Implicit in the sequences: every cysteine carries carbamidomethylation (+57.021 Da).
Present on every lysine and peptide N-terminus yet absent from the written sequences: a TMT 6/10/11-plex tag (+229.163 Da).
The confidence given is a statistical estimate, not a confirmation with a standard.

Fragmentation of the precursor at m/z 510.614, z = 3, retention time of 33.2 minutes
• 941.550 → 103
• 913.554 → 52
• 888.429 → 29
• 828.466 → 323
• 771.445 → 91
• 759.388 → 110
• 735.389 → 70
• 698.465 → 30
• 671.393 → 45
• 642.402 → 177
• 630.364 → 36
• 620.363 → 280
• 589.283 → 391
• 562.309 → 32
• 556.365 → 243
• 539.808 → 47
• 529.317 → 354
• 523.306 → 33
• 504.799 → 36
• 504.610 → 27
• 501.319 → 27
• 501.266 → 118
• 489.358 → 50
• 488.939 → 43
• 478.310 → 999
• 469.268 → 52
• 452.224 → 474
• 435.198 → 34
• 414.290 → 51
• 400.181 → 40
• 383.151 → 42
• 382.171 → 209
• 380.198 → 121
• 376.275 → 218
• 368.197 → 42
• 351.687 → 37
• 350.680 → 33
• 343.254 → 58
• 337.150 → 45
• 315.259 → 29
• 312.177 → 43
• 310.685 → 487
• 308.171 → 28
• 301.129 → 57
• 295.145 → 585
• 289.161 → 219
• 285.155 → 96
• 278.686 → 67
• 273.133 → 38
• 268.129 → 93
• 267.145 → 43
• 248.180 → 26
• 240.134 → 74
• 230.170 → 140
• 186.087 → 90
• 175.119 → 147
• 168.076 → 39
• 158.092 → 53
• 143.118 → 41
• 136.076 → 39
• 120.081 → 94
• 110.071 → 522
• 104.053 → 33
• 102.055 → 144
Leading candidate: IADLEGIHYGGR
Probability correct: 99%
Other possibilities: nothing close
Modifications: only the fixed ones | Theoretical neutral mass: 1528.8201 Da | Share of listed intensity explained: 55% | Bond coverage: 10 of 11 | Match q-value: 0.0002 | Neutral mass: 1528.820 Da
Explained peaks:
102.055	E immonium
110.071	H immonium
136.076	Y immonium
158.092	y1-NH3
175.119	y1
230.170	cleaved tag
273.133	int(HY-CO)
289.161	y3
295.145	y5++
301.129	int(HY)
308.171	int(GIH)
315.259	a1
343.254	b1
351.687	y6++
380.198	y7++
414.290	b2
435.198	y4-NH3
452.224	y4
501.266	y9++
501.319	a3
504.610	p-H2O+++
529.317	b3
539.808	b8++
589.283	y5
642.402	b4
759.388	y7
771.445	b5
828.466	b6
888.429	y8
913.554	a7
941.550	b7

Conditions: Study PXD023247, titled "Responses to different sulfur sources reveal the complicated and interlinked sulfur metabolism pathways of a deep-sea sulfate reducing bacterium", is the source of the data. The sample was prepared from Oceanidesulfovibrio marinus. Proteins were proteolysed with trypsin. Acquired on Q Exactive Plus with HCD.